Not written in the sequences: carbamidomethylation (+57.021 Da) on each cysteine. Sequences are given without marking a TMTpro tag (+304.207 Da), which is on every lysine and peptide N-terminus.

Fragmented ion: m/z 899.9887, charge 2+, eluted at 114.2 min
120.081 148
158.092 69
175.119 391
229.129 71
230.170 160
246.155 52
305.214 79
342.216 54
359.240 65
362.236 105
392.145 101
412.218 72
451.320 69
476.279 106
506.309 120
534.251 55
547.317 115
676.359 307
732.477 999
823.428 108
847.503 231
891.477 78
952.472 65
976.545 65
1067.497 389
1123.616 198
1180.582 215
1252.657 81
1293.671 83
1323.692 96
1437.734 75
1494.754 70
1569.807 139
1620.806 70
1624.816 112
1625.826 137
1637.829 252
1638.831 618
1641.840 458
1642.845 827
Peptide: GNAEFEDLIFLAR - 99%
Mods: only the fixed ones
Molecular formula: C76[13C]7H128N18[15N]2O24
Calculated mass: 1797.9586 Da
Explained intensity: 60%
Cleavages seen: 12 of 12
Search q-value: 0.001
From protein: Nucleoprotein (NP, A0A516TQ93)
Position in protein: 249-261
Taxon: Influenza A
Cleavage: one end was not made by the enzyme
Order taken from the database: none
Labelled peaks: 120.081 immonium F | 158.092 y1-NH3 | 175.119 y1 | 229.129 y2-NH3 | 246.155 y2 | 305.214 cleaved tag | 342.216 y3-NH3 | 359.240 y3 | 362.236 b1 | 392.145 int. FED | 476.279 b2 | 506.309 y4 | 547.317 b3 | 676.359 b4 | 732.477 y6 | 823.428 b5 | 847.503 y7 | 891.477 prec-NH3^2 | 952.472 b6 | 976.545 y8 | 1067.497 b7 | 1123.616 y9 | 1180.582 b8 | 1252.657 y10 | 1293.671 b9 | 1323.692 y11 | 1437.734 y12

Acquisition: Proteins were cut into peptides with trypsin. Fragmentation mode: HCD.